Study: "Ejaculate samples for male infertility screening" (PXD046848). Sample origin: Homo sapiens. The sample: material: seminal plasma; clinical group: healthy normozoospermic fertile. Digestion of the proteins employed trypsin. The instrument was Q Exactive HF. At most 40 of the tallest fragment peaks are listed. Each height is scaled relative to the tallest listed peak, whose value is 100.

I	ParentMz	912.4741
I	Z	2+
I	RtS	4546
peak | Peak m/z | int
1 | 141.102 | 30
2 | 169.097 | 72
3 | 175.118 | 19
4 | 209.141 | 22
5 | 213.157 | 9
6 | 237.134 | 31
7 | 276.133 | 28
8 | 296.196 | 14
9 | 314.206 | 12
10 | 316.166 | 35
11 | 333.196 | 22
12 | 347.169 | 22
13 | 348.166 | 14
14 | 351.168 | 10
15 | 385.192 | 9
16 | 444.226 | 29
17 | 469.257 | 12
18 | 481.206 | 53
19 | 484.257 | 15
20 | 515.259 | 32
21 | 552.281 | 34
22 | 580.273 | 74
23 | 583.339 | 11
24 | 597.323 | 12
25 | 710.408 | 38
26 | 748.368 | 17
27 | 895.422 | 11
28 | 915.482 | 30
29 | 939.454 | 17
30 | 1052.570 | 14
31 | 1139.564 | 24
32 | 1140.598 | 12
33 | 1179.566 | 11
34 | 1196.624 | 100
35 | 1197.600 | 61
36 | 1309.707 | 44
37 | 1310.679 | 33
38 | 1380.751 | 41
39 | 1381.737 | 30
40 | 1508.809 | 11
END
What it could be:
* PAFQALGSLNDLQFFR, probability 0.99
Elemental formula: C85H126N22O23
Monoisotopic mass: 1822.9366 Da
Explained intensity: 51%
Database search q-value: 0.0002
Species: Homo sapiens
Precursor neutral mass: 1822.934 Da
Cleavage: one end was not made by the enzyme
Order taken from the database: P1-A2, N10-D11
Assignments: y1+ +R 175.118, y3+ +FF 469.257, y4+ +Q 597.323, y5+ +L 710.408, y7+ +ND 939.454, y8+ +L 1052.570, y9+ +S 1139.564, y10+ +G 1196.624, y11+ +L 1309.707, y12+ +A 1380.751, y13+ +Q 1508.809, b2+ +PA 169.097, b3+ +F 316.166, b4+ +Q 444.226, b5+ +A 515.259, y10-NH3+ 1179.566, a2+ 141.102, int FQ 276.133